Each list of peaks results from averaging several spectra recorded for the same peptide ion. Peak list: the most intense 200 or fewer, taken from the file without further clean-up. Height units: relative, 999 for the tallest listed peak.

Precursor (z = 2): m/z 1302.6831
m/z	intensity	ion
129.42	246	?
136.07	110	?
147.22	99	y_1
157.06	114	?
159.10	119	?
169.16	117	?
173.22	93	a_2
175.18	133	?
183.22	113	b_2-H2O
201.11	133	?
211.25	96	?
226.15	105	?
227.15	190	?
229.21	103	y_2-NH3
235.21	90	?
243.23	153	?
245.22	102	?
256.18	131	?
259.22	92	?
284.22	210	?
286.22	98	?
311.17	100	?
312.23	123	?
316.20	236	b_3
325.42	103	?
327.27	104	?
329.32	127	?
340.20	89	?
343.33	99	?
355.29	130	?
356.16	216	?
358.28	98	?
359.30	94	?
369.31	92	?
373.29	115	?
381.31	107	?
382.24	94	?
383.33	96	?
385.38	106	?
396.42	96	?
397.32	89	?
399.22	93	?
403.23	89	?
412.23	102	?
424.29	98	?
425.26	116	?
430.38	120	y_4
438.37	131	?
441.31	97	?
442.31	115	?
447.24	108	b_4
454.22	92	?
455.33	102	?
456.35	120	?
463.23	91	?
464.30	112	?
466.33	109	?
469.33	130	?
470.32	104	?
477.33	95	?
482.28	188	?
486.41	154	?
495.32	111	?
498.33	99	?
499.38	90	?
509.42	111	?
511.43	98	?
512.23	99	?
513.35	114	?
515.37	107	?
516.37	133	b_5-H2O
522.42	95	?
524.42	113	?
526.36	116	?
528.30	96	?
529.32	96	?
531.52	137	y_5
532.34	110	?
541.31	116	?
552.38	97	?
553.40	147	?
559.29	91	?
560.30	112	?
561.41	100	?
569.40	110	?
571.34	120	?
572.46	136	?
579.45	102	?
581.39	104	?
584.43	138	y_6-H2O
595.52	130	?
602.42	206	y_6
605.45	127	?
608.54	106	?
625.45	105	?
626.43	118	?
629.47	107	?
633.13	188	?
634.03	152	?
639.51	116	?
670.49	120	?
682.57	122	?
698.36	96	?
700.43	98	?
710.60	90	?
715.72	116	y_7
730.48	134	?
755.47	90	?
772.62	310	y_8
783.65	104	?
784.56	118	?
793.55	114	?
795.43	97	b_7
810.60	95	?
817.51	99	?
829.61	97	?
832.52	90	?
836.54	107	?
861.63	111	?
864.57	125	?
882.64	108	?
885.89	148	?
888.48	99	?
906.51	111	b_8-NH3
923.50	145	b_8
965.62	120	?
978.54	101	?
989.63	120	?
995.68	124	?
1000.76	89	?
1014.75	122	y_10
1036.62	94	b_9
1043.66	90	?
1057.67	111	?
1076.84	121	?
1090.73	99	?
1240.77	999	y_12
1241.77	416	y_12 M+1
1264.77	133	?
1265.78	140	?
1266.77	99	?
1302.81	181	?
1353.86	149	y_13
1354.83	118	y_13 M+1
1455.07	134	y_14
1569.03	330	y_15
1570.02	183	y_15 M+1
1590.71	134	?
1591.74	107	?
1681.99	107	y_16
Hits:
#1 SLDMSFNQINTLPEEIGLATALVK, 99%
PTMs: none
Theoretical neutral mass: 2603.3517 Da
Backbone bonds with an ion: 15 of 23

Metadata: The material is from Zea mays. Fragmentation technique: HCD. Fragment m/z values are accurate only to about 0.5.